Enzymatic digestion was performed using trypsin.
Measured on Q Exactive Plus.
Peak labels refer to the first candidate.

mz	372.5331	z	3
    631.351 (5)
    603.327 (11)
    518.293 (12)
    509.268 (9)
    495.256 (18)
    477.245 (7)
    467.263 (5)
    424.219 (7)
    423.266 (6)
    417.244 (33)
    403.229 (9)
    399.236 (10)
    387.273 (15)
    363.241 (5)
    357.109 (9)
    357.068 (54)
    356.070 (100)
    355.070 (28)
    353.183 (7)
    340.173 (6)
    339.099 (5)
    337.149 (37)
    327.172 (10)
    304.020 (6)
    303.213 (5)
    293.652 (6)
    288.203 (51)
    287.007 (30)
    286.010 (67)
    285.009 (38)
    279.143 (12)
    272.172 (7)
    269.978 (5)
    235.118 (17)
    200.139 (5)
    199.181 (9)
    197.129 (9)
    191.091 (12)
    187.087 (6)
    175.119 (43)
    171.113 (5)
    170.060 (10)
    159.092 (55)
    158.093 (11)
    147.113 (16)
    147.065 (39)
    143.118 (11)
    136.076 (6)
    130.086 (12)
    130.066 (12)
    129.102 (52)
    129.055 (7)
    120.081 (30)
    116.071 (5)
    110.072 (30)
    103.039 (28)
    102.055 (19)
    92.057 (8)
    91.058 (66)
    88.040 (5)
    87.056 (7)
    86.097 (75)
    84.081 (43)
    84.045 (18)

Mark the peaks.
- 84.045: immonium E-H2O
- 84.081: immonium K-NH3
- 86.097: immonium L/I
- 102.055: a1
- 158.093: y1-NH3
- 159.092: immonium W
- 175.119: y1
- 288.203: y2
- 293.652: y4-NH3 2+
- 327.172: b3-H2O
- 399.236: y3-H2O
- 417.244: y3
- 424.219: b4-H2O
- 495.256: b5-H2O
- 603.327: y4

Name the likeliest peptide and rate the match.
ESKPAWELR
Estimated confidence: 0.98

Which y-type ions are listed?
y1, y2, y3 and y4.

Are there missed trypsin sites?
Missed sites: 0.

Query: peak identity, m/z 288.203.
You are looking at y2 at m/z 288.203, which corresponds to the last 2 residues (LR), charge 1+.